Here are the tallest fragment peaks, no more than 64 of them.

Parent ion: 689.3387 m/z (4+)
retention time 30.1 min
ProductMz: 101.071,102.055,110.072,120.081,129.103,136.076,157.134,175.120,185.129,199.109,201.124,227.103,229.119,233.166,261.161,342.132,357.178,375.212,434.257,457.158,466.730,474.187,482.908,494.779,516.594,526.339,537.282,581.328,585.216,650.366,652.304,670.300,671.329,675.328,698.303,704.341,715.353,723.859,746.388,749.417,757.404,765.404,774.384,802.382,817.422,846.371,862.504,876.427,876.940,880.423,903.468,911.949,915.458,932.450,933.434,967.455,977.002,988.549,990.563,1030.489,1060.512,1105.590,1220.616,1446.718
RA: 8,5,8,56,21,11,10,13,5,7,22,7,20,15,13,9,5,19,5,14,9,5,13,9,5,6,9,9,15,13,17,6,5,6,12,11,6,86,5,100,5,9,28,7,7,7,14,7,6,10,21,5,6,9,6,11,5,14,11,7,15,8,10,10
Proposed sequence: VEQKFNADAGFTPEDDQLPAFMKR (firm)
Mods: none
Elemental formula: C122H184N32O39S
Intensity explained: 68%
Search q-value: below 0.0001
Protein match: Aldehyde:ferredoxin oxidoreductase, tungsten-containing (aor, Q72CV4)
Precursor neutral mass: 2753.326 Da
Order taken from the database: V1-E2, K4-N6, P19-A20, M22-K23
Annotation: {"y6": 749.417, "y12^2+": 723.859, "F immonium": 120.081, "y13^2+": 774.384, "a2": 201.124, "b2": 229.119, "y6^2+": 375.212, "b10": 1060.512, "PEDDQ internal": 585.216, "y7": 862.504, "PEDD internal": 457.158, "y1": 175.120, "y12^3+": 482.908, "PEDDQL internal": 698.303, "y8": 990.563, "y10": 1220.616, "y12": 1446.718, "b8": 932.450, "y4": 581.328, "b8^2+": 466.730, "PED internal": 342.132, "y9": 1105.590, "Q immonium": 101.071, "TP internal": 199.109, "y15^2+": 876.427, "PE internal": 227.103, "b7": 817.422, "y11^2+": 675.328, "y12-17^2+": 715.353, "b3": 357.178, "b6": 746.388, "y3": 434.257, "E immonium": 102.055, "y13^3+": 516.594, "y16^2+": 911.949}

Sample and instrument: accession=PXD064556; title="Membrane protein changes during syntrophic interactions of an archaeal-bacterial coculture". Organisms in this study: Nitratidesulfovibrio vulgaris str. Hildenborough and Methanococcus maripaludis S2. Experimental condition: material: whole cells; medium: CCMA medium, anaerobic, 37 °C; time: stationary phase. Digest: trypsin. Peptides were fragmented with HCD and the spectra were recorded on Orbitrap Exploris 480.